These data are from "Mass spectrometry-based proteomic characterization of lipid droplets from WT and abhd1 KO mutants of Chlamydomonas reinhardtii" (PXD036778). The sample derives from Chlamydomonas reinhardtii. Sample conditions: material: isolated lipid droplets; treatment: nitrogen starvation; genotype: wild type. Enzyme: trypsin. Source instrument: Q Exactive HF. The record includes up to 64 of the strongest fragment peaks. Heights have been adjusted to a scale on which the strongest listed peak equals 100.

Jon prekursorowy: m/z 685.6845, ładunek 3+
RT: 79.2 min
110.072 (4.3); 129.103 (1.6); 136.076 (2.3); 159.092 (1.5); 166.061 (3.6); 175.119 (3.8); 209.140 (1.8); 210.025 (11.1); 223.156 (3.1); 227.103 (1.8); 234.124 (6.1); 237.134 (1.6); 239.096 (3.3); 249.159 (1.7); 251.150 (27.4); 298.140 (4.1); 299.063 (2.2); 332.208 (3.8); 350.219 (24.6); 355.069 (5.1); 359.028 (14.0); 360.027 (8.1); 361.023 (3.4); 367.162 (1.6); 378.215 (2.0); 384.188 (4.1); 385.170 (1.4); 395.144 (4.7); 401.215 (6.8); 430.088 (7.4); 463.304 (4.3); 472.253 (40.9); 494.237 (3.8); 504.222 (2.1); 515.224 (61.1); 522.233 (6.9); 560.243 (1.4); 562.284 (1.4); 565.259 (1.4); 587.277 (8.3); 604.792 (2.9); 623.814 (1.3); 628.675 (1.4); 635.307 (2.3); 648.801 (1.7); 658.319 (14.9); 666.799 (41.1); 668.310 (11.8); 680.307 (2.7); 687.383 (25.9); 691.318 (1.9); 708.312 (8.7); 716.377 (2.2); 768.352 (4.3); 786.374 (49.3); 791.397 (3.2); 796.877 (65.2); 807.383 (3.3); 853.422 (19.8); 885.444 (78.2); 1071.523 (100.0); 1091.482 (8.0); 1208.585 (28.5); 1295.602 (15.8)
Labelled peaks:
  175.12 y1
  401.22 y3
  472.25 y4
  587.28 y5
  658.32 y6
  786.37 y7
  885.44 y8
  1071.52 y9
  1208.59 y10
  604.79 y10 2+
  796.88 y14 2+
  853.42 y15 2+
  251.15 b2
  350.22 b3
  463.30 b4
  384.19 y3-NH3
  332.21 b3-H2O
  223.16 a2
  209.14 internal HV-CO
  227.10 internal PE
  237.13 internal HV
  298.14 internal PEA
  385.17 internal PEAS
  522.23 internal PEASH
  708.31 internal PEASHW
  110.07 imm. H
  159.09 imm. W
Assignment: LHVLPEASHWVQADAPER
Confidence: 99%
PTMs: none
Calculated monoisotopic mass: 2054.0334 Da
Mass error: -0.8 ppm
Explained intensity: 65%
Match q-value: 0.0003
Order not fixed by the main ion series: L1-H2, P5-S8, P16-E17